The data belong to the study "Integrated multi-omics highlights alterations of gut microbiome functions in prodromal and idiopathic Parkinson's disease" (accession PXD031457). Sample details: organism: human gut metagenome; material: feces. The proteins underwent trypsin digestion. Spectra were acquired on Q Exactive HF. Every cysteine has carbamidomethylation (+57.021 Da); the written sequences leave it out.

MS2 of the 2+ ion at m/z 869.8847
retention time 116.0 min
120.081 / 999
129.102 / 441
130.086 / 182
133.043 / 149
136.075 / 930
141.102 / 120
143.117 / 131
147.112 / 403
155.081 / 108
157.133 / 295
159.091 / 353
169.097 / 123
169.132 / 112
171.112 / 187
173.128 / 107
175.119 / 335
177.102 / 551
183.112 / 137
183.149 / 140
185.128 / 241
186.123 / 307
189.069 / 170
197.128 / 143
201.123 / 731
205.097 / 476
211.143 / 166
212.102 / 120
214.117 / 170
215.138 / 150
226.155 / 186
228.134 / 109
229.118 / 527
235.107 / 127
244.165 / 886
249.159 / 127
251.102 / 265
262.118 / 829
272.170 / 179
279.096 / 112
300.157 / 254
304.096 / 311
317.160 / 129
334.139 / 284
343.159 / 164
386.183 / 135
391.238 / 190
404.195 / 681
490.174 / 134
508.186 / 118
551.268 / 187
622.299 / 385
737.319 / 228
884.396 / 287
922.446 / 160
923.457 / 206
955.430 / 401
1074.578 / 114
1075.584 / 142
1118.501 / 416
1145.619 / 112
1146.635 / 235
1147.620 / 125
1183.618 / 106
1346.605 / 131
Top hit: GFGMDIYAFDAFCPK
Assignment confidence: 0.99
Mods: only the fixed ones | Molecular formula: C81H111N17O22S2 | Precursor mass error: +1.0 ppm | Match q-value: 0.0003 | Measured neutral mass: 1737.755 Da
Ions assigned:
120.081,immonium F
129.102,y1-H2O
130.086,y1-NH3
133.043,immonium C(cam)
136.075,immonium Y
147.112,y1
177.102,a2
189.069,GM internal
201.123,DI-CO internal
205.097,b2
226.155,y2-H2O
229.118,DI internal
235.107,YA internal
244.165,y2
262.118,b3
304.096,GMD internal
334.139,AFD internal
386.183,y3-H2O
404.195,y3
490.174,b5-H2O
508.186,b5
551.268,y4
622.299,y5
884.396,y7
955.430,y8
1118.501,y9
1346.605,y11